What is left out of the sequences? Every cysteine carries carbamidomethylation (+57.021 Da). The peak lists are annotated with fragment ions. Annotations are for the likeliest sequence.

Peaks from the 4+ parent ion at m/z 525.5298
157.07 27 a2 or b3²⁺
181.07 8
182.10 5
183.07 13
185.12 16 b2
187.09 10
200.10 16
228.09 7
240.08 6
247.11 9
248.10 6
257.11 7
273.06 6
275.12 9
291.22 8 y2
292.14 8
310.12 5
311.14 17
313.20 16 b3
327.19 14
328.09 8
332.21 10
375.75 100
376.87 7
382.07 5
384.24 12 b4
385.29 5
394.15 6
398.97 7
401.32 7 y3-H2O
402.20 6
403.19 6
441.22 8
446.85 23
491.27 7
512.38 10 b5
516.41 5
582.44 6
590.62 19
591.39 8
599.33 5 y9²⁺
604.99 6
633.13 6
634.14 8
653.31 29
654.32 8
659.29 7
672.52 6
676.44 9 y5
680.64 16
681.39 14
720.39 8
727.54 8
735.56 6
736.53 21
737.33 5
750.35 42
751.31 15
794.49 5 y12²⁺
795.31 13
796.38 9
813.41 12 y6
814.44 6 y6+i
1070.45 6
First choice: ALQAQVQYQQQHEQQK(+8.01)K(+8.01)
ID confidence: high, 99%
PTMs: a heavy SILAC label on K16 and a heavy SILAC label on K17 | Formula: C77[13C]12H143N25[15N]4O29 | Theoretical neutral mass: 2098.0890 Da | Share of listed intensity explained: 18% | Backbone bonds with an ion: 8 of 16 | Source protein: Spindle assembly abnormal protein 6 homolog (SASS6, Q6UVJ0) | Organism: Homo sapiens | Order not fixed by the main ion series: A1-L2, V6-Y8, E13-Q15

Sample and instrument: The sample comes from Homo sapiens. The mass spectrometer was Orbitrap Fusion. Low-resolution MS/MS; allow 0.5 m/z on fragment masses.